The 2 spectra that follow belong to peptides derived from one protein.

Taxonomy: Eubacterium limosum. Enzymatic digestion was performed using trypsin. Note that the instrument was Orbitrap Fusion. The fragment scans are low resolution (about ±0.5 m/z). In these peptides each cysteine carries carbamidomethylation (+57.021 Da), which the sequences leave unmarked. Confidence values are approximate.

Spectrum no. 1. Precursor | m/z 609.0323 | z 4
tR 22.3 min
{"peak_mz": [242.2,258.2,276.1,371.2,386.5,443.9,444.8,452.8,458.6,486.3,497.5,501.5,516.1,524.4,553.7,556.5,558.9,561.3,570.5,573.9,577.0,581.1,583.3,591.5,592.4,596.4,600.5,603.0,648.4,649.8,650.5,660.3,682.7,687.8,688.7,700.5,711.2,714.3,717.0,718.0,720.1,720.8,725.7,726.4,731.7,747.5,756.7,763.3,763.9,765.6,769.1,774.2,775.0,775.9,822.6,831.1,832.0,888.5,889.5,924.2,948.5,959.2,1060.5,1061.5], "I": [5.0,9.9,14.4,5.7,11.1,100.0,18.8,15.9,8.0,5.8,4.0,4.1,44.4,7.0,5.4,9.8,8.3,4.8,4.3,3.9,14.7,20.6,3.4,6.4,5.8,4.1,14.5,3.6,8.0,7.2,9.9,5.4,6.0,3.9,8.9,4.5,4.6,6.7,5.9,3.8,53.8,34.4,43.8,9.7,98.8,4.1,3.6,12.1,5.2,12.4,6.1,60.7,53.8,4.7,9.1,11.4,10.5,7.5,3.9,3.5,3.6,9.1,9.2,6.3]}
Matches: {"LKEDTWDGDEKDDDRPIEEK": 0.99}
Peaks accounted for: 242.2 b2; 258.2 y2-H2O; 276.1 y2; 371.2 b3; 386.5 y6++; 443.9 y7++; 486.3 b4; 516.1 y13+++; 558.9 y9++; 688.7 y17+++; 717.0 b12++; 720.1 b18+++; 731.7 y18+++; 763.3 b19+++; 774.2 b13++ or y19+++; 831.1 y14++; 888.5 b7; 889.5 b7 M+1; 924.2 y15++; 1060.5 b9; 1061.5 b9 M+1

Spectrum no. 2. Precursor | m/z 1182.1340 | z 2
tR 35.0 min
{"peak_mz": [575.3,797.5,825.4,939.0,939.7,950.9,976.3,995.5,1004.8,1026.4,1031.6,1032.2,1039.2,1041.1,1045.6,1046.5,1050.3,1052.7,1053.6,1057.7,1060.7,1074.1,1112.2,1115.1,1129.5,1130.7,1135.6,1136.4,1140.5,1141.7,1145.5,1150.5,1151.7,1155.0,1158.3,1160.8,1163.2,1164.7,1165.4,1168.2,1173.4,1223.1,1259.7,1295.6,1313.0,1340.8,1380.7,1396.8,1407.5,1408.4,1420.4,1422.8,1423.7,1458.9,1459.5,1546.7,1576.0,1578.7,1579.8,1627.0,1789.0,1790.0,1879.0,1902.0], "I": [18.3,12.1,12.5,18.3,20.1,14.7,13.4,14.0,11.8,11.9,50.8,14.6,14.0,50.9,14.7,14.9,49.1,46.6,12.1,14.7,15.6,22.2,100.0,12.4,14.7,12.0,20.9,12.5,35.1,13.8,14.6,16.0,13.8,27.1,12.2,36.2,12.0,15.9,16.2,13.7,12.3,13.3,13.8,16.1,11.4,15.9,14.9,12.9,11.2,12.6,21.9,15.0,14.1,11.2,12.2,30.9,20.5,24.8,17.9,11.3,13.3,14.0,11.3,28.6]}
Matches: {"GTDIVLGEGVQELGGLHIIGTER": 0.99}
Peaks accounted for: 575.3 y5; 825.4 y7; 939.7 y18++; 995.5 y9; 1045.6 y20++; 1052.7 y10; 1053.6 y10 M+1; 1165.4 y11; 1173.4 parent-H2O++; 1422.8 y13; 1423.7 y13 M+1; 1578.7 y15; 1579.8 y15 M+1; 1789.0 b18; 1790.0 b18 M+1; 1902.0 b19

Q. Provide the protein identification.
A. Protein translocase subunit SecA (secA, A0ABT5UN56).

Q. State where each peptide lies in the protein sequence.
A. LKEDTWDGDEKDDDRPIEEK (243-262), GTDIVLGEGVQELGGLHIIGTER (505-527).

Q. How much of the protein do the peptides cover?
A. The sequence coverage is 43 of 851 residues, equal to 5%.